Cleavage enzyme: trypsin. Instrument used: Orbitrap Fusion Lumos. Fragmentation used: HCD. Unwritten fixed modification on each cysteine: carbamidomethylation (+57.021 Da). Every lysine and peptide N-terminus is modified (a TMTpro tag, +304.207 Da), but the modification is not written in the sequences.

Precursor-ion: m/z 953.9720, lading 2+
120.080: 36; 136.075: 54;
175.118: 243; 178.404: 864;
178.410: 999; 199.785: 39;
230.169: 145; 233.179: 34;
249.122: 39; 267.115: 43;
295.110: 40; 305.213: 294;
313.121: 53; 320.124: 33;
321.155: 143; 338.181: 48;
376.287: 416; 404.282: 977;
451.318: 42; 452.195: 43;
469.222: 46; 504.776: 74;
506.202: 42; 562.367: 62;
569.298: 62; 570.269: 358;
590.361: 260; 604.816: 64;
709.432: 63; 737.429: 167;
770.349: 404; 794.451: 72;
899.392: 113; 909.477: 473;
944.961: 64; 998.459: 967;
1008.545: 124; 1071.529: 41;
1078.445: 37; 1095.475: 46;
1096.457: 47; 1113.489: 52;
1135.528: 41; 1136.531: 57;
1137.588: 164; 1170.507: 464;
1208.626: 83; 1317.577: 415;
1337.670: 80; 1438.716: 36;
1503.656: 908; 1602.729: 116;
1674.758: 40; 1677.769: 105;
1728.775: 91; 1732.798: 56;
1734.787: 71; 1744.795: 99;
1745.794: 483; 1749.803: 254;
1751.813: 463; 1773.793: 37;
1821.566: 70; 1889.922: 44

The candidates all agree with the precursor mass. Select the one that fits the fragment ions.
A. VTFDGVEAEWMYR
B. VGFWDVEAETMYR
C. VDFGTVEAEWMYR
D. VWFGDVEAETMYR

D, peptide VWFGDVEAETMYR. Matching b and y ions: 7 for A, 18 for B, 7 for C and 21 for D.

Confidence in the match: confident, 99%
Assignments:
m/z 175.118: y1
m/z 338.181: y2
m/z 469.222: y3
m/z 570.269: y4
m/z 770.349: y6
m/z 899.392: y7
m/z 998.459: y8
m/z 1113.489: y9
m/z 1170.507: y10
m/z 1317.577: y11
m/z 1503.656: y12
m/z 404.282: b1
m/z 590.361: b2
m/z 737.429: b3
m/z 794.451: b4
m/z 909.477: b5
m/z 1008.545: b6
m/z 1137.588: b7
m/z 1208.626: b8
m/z 1337.670: b9
m/z 1438.716: b10
m/z 321.155: y2-NH3
m/z 452.195: y3-NH3
m/z 1095.475: y9-H2O
m/z 1096.457: y9-NH3
m/z 376.287: a1
m/z 562.367: a2
m/z 709.432: a3
m/z 944.961: p-H2O^2
m/z 267.115: int. MY-CO
m/z 295.110: int. MY
m/z 320.124: int. FGD
m/z 506.202: int. WFGD
m/z 120.080: imm(F)
m/z 136.075: imm(Y)
m/z 305.213: whole tag